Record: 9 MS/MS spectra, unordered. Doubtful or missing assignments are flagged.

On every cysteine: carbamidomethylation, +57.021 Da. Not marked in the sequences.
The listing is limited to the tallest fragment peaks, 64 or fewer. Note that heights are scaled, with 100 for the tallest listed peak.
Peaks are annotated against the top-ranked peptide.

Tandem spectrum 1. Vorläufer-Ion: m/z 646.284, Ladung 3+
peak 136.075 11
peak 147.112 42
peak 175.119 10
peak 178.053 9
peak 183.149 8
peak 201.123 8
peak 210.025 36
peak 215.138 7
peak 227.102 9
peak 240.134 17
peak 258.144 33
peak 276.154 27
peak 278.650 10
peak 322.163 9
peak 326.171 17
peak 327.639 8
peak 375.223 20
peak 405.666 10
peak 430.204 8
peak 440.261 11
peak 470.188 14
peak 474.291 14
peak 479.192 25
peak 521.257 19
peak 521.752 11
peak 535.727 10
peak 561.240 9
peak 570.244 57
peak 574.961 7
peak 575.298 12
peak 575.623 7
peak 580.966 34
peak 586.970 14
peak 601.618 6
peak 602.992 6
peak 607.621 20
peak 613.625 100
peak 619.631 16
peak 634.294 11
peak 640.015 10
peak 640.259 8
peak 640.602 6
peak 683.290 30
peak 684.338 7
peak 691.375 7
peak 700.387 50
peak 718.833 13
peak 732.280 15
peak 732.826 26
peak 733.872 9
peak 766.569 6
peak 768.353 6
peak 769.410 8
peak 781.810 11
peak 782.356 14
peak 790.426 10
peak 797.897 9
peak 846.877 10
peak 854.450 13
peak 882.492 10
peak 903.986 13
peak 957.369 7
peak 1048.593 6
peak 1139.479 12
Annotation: y1 = 147.112; y2 = 276.154; y3 = 375.223; y4 = 474.291; y6 = 700.387; b5²⁺ = 327.639; b8 = 957.369; b8²⁺ = 479.192; b12²⁺ = 732.280; b13²⁺ = 781.810; y2-H2O = 258.144; y7-H3PO4 = 769.410; y8-H3PO4 = 882.492; b5-H3PO4²⁺ = 278.650; b6-H3PO4²⁺ = 322.163; b7-H2O²⁺ = 405.666; b8-H3PO4²⁺ = 430.204; b8-H2O²⁺ = 470.188; b10-H3PO4 = 1139.479; b10-H3PO4²⁺ = 570.244; b12-H3PO4²⁺ = 683.290; b13-H3PO4²⁺ = 732.826; b14-H3PO4²⁺ = 782.356; b15-H3PO4²⁺ = 846.877; precursor-H3PO4³⁺ = 613.625; precursor-NH3³⁺ = 640.602; PE internal = 227.102; PEV internal = 326.171
Proposed peptide: SSRRS(ph)SSELS(ph)PEVVEK [0.45]; else SS(ph)RRSSSELS(ph)PEVVEK [0.25]; else S(ph)SRRSSSELS(ph)PEVVEK [0.15]; else SSRRSS(ph)SELS(ph)PEVVEK [0.10]
Taxon: Mus musculus | Measured neutral mass: 1935.830 Da

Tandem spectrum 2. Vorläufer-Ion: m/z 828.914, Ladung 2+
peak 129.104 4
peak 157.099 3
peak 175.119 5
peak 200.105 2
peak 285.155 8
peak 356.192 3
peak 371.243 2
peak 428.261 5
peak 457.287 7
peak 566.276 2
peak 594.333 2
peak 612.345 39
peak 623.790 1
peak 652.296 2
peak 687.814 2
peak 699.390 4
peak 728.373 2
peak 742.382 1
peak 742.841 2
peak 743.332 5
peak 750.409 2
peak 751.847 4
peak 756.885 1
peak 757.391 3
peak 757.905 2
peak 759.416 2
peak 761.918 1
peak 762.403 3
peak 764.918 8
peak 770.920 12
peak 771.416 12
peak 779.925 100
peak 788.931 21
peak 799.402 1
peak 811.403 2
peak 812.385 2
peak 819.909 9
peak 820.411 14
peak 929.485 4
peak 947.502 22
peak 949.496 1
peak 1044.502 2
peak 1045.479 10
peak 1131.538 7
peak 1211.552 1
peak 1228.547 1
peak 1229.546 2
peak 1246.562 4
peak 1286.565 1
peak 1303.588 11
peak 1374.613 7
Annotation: none
Proposed peptide: no peptide assigned
Measured neutral mass: 1655.813 Da

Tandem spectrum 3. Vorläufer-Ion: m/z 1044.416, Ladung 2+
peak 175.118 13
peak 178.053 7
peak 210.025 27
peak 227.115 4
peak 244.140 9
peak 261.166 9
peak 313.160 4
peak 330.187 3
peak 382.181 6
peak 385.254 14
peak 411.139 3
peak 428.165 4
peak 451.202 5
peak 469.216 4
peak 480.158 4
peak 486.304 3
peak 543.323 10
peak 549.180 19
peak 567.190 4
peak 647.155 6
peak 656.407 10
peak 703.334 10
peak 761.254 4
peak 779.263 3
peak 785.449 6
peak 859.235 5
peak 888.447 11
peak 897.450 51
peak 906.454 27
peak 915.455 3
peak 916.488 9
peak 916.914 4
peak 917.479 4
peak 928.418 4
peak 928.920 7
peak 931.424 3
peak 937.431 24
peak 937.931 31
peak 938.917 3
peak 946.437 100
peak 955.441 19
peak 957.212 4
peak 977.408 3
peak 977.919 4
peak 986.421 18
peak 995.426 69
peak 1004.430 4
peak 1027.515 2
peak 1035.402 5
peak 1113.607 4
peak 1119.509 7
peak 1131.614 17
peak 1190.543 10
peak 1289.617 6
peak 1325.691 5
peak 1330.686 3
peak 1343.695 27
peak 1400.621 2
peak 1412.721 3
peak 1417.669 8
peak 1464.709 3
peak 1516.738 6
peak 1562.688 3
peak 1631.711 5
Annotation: y1 = 175.118; y3 = 385.254; y4 = 486.304; y5 = 543.323; y6 = 656.407; y7 = 785.449; y8 = 916.488; y10 = 1131.614; y12 = 1343.695; b2 = 244.140; b3 = 411.139; b7 = 957.212; y10-H2O = 1113.607; y12-H2O = 1325.691; y13-H3PO4 = 1412.721; b2-NH3 = 227.115; b3-H3PO4 = 313.160; b4-H3PO4 = 480.158; b5-H3PO4 = 647.155; b7-H3PO4 = 859.235; precursor-H3PO4²⁺ = 995.426; precursor-H2O²⁺ = 1035.402; y8 13C = 917.479
Proposed peptide: SRS(ph)S(ph)S(ph)PDSKMELGTPLR [0.95]
Formula: C75H133N24O37P3S | Theoretical neutral mass: 2086.8197 Da | Intensity explained: 33% | Cleavages seen: 11 of 16 | Taxon: Mus musculus | Measured neutral mass: 2086.817 Da

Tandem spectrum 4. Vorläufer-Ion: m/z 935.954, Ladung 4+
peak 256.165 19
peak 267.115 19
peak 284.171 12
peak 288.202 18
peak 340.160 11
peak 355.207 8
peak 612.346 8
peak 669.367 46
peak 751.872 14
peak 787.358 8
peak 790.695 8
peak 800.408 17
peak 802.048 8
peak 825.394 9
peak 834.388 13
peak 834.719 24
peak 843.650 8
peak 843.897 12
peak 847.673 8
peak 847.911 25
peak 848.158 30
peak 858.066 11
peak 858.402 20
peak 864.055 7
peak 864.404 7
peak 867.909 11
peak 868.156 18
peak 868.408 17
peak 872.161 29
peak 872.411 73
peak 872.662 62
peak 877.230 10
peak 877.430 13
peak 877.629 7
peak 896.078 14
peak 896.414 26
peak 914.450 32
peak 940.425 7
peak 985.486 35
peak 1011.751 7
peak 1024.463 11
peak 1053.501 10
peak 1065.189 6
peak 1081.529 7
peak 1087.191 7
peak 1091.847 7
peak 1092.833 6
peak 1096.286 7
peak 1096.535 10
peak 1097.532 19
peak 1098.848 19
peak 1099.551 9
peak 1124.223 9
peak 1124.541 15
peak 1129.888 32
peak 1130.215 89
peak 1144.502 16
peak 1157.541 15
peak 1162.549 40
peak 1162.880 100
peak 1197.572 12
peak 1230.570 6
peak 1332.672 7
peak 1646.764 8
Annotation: none
Proposed peptide: none found
Measured neutral mass: 3739.787 Da

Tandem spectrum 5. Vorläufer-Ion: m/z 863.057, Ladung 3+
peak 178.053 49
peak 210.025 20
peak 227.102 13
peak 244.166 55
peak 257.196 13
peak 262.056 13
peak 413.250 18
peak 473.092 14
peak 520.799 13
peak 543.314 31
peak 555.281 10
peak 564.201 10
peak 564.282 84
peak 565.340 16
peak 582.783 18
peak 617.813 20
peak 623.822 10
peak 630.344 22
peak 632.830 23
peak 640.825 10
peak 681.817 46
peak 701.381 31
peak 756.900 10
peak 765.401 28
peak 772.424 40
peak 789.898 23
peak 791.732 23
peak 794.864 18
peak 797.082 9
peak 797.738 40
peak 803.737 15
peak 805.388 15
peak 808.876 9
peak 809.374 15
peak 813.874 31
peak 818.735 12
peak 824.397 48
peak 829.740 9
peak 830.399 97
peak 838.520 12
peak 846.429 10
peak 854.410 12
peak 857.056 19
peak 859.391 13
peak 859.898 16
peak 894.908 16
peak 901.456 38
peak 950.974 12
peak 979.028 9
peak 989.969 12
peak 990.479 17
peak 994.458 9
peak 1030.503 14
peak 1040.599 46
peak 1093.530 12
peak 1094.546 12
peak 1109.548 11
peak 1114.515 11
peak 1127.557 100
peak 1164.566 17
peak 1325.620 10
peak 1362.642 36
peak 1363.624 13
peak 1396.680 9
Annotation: y2 = 244.166; y5 = 543.314; y6 = 630.344; y7 = 701.381; y8 = 772.424; y9 = 901.456; y10 = 1030.503; y11 = 1127.557; y11²⁺ = 564.282; b2 = 257.196; b8 = 994.458; b9 = 1093.530; b10 = 1164.566; b10²⁺ = 582.783; y11-H2O = 1109.548; y11-H2O²⁺ = 555.281; y13-H3PO4 = 1325.620; b4-H3PO4 = 413.250; b12-H3PO4 = 1362.642; b12-H3PO4²⁺ = 681.817; b14-H3PO4²⁺ = 794.864; b15-H3PO4²⁺ = 859.391; b16-H3PO4²⁺ = 894.908; precursor-H3PO4³⁺ = 830.399; precursor-H2O³⁺ = 857.056; EP internal = 227.102; b15-H3PO4²⁺ 13C = 859.898; b9 13C = 1094.546; b12-H3PO4 13C = 1363.624
Proposed peptide: KKSS(ph)PKEEVAS(ph)EPEEAASPTTPK [0.75]; else KKS(ph)SPKEEVAS(ph)EPEEAASPTTPK [0.25]
Taxon: Mus musculus | Measured neutral mass: 2586.149 Da

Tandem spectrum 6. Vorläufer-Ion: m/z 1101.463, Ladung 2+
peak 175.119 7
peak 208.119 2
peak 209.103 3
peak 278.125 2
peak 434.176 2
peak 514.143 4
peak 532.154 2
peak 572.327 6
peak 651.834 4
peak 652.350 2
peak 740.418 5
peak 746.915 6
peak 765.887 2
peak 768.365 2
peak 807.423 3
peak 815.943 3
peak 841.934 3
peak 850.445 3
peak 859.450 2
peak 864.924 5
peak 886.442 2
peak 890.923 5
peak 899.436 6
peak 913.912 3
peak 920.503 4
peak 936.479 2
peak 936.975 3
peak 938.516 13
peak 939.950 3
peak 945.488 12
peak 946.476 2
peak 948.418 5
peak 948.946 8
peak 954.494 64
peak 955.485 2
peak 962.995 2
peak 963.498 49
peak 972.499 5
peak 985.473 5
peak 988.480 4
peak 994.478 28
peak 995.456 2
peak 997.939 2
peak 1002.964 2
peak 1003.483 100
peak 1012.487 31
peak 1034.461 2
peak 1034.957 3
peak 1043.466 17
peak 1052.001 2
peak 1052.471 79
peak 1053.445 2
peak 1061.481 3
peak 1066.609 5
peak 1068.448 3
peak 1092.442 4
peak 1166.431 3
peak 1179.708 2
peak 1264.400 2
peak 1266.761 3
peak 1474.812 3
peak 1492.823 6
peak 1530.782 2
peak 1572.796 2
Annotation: y1 = 175.119; y5 = 572.327; y7 = 740.418; y9 = 938.516; y10 = 1066.609; y14 = 1492.823; y14²⁺ = 746.915; y16²⁺ = 913.912; b2 = 209.103; b10 = 1264.400; y9-H2O = 920.503; y14-H2O = 1474.812; y16-H3PO4²⁺ = 864.924; y17-H3PO4²⁺ = 948.418; b3-H3PO4 = 278.125; b10-H3PO4 = 1166.431; precursor-H3PO4²⁺ = 1052.471
Proposed peptide: HAS(ph)S(ph)S(ph)PESLKPTPAPGSRR [0.45]; else HAS(ph)SS(ph)PES(ph)LKPTPAPGSRR [0.40]; else HAS(ph)S(ph)SPES(ph)LKPTPAPGSRR [0.10]
Taxon: Mus musculus | Measured neutral mass: 2200.911 Da

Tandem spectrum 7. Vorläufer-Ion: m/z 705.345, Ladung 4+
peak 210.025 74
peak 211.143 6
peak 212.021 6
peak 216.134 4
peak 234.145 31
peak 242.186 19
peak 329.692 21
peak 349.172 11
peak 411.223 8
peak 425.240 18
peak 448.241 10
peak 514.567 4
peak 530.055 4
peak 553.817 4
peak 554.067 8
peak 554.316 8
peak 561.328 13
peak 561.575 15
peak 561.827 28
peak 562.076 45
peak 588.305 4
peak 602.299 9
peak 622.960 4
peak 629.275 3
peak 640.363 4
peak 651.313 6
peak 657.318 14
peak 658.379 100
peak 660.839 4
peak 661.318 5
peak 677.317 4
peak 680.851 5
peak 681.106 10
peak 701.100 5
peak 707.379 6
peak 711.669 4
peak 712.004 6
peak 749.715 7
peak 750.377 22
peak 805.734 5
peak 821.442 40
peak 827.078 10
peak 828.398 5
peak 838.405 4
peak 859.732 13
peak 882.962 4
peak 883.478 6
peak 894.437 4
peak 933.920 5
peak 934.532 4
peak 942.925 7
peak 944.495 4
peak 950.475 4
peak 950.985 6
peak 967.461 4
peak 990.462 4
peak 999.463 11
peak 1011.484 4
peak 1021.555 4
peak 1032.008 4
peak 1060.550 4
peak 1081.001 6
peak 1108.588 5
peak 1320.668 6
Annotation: y2 = 234.145; y3 = 349.172; y4 = 448.241; y5 = 561.328; y6 = 658.379; y6²⁺ = 329.692; y7 = 821.442; y7²⁺ = 411.223; y8 = 934.532; y9 = 1021.555; y10 = 1108.588; y12 = 1320.668; y12²⁺ = 660.839; y23³⁺ = 859.732; b2 = 242.186; b17²⁺ = 942.925; b18²⁺ = 999.463; b19²⁺ = 1081.001; y2-H2O = 216.134; y6-H2O = 640.363; b6-H3PO4 = 602.299; b8-H3PO4 = 828.398; b17-H2O²⁺ = 933.920; b18-H3PO4²⁺ = 950.475; b18-H2O²⁺ = 990.462; b19-H3PO4²⁺ = 1032.008; precursor-H3PO4⁴⁺ = 680.851; PL internal = 211.143; PLVD internal = 425.240; precursor-H3PO4⁴⁺ 13C = 681.106; b18-H3PO4²⁺ 13C = 950.985
Proposed peptide: LKSGM(ox)S(ph)PEQSKTKPDSSIYPLVDSK [0.80]; else LKS(ph)GM(ox)SPEQSKTKPDSSIYPLVDSK [0.15]
Taxon: Mus musculus | Measured neutral mass: 2817.351 Da

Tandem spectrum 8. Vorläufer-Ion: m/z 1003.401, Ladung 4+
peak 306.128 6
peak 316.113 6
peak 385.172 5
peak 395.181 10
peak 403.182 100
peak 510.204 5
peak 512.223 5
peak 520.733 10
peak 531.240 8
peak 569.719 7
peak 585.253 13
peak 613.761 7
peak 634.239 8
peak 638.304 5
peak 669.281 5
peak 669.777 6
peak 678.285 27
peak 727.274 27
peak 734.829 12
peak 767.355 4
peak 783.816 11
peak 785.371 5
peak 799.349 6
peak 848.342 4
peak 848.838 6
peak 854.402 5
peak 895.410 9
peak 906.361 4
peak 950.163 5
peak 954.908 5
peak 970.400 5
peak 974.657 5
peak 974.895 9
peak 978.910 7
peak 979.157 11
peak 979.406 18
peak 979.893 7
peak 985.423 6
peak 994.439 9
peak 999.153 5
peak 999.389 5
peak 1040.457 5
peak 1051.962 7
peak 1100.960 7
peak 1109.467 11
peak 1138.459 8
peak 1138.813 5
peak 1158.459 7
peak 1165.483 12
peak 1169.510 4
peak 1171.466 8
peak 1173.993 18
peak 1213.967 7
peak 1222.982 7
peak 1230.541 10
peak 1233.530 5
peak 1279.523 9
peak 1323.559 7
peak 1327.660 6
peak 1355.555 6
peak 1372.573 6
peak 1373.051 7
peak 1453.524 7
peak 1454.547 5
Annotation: y3 = 306.128; y4 = 403.182; y5 = 531.240; y16²⁺ = 895.410; y17²⁺ = 978.910; y20²⁺ = 1158.459; y21²⁺ = 1222.982; y22²⁺ = 1279.523; b3 = 395.181; b4 = 510.204; b5 = 638.304; b6 = 785.371; b9²⁺ = 569.719; b10²⁺ = 634.239; b12 = 1453.524; b12²⁺ = 727.274; b13²⁺ = 783.816; b14²⁺ = 848.342; b24²⁺ = 1454.547; y4-H2O = 385.172; y17-NH3²⁺ = 970.400; y18-H3PO4²⁺ = 994.439; y19-H3PO4²⁺ = 1051.962; y20-H3PO4²⁺ = 1109.467; y21-H3PO4²⁺ = 1173.993; y21-H2O²⁺ = 1213.967; y22-H3PO4²⁺ = 1230.541; y24-H3PO4²⁺ = 1323.559; b6-H2O = 767.355; b7-H3PO4 = 854.402; b9-H3PO4 = 1040.457; b9-H3PO4²⁺ = 520.733; b10-H3PO4 = 1169.510; b10-H3PO4²⁺ = 585.253; b11-H3PO4²⁺ = 613.761; b12-H3PO4 = 1355.555; b12-H3PO4²⁺ = 678.285; b13-H3PO4²⁺ = 734.829; b14-H3PO4²⁺ = 799.349; precursor-NH3⁴⁺ = 999.153; GEE internal = 316.113; b14²⁺ 13C = 848.838; precursor-NH3⁴⁺ 13C = 999.389
Proposed peptide: WAHDKFS(ph)GEEGEIEDDES(ph)GTENREEKDSLQPSAE [0.80]; else WAHDKFS(ph)GEEGEIEDDESGTENREEKDS(ph)LQPSAE [0.10]; else WAHDKFS(ph)GEEGEIEDDESGT(ph)ENREEKDSLQPSAE [0.05]
Taxon: Mus musculus | Measured neutral mass: 4009.575 Da

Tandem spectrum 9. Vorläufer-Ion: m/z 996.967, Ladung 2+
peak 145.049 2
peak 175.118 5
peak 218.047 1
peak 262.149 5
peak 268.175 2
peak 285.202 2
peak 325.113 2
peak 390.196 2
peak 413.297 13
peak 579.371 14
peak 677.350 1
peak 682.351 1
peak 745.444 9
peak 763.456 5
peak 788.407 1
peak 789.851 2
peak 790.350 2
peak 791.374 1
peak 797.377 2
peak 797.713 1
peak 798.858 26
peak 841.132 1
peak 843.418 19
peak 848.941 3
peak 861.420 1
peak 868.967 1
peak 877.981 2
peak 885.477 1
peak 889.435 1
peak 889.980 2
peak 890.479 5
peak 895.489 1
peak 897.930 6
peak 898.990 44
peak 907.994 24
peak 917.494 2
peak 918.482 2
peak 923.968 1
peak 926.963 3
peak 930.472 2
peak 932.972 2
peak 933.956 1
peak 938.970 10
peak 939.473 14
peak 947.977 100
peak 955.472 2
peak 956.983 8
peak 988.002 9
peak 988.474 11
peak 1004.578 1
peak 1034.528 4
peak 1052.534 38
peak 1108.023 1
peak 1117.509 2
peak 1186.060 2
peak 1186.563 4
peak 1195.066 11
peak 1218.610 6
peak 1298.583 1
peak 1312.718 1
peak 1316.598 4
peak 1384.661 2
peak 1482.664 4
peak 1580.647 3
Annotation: none
Proposed peptide: not identified
Measured neutral mass: 1991.919 Da

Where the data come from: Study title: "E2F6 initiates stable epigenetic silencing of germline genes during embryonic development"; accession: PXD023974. The sample originates from Mus musculus. These spectra were measured on Q Exactive Plus.